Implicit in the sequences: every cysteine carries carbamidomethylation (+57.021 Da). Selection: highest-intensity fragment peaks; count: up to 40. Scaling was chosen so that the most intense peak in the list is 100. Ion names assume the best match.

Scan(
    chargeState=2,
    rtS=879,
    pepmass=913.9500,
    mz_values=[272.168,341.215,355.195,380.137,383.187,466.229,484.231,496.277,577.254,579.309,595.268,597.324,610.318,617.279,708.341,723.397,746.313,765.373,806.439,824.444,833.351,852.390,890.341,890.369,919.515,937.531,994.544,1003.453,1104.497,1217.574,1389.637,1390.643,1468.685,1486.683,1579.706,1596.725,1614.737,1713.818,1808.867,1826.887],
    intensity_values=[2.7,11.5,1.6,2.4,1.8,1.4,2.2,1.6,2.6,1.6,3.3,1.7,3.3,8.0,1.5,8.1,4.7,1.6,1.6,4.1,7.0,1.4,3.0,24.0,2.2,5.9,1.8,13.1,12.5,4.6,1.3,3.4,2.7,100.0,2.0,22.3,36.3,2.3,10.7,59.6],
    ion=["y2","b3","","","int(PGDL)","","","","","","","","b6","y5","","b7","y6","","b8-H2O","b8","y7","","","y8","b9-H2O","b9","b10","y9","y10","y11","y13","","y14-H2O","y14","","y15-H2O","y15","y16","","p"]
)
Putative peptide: LVQPGDLTLGSEGCQPR
ID confidence: almost certain
Mods: only the fixed ones; Chemical formula: C76H127N23O27S; Error: -7.5 ppm; Intensity explained: 89%; Bond coverage: 12 of 16; Source protein: Zona pellucida sperm-binding protein 3 (Zp3, P10761); Precursor neutral mass: 1825.885 Da; Order taken from the database: G5-D6, G13-Q15, P16-R17

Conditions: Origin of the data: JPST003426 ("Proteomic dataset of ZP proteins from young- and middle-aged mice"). Material from Mus musculus was analysed. The sample: material: zona pellucida from MII oocytes. Proteolysis: trypsin.